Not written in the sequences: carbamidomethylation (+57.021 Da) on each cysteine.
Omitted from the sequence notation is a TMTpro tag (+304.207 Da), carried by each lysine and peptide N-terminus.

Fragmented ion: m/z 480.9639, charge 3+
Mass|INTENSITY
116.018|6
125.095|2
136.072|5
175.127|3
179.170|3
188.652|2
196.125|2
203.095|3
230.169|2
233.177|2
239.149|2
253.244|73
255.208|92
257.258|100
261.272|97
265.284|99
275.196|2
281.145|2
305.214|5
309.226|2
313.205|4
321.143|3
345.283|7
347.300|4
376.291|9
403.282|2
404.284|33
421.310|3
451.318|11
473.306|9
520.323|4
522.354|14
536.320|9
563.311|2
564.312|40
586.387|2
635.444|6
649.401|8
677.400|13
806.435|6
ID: VCLELAK
Match probability: 0.99
Chemical formula: C52[13C]14H115N11[15N]4O17S
Matched intensity: 22%
Backbone bonds with an ion: 6 of 6
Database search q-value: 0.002
Observed mass: 1439.870 Da
Residues whose order the peaks leave open: none
Marked peaks: whole tag = 305.214; a1+ = 376.291; b1+ = 404.284; y1+ = 451.318; y2+ = 522.354; a2+ = 536.320; b2+ = 564.312; y3+ = 635.444; a3+ = 649.401; b3+ = 677.400; b4+ = 806.435

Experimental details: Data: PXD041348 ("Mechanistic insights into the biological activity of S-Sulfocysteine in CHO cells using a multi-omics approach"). Organism: Cricetulus griseus. Experimental condition: run type: fraction series; strain: CHO-K1 GS; material: cells; extract: tryptic peptides, high pH reversed-phase fraction; fraction: fraction 3. Proteolysis: trypsin. The mass spectrometer used for acquisition was timsTOF Pro.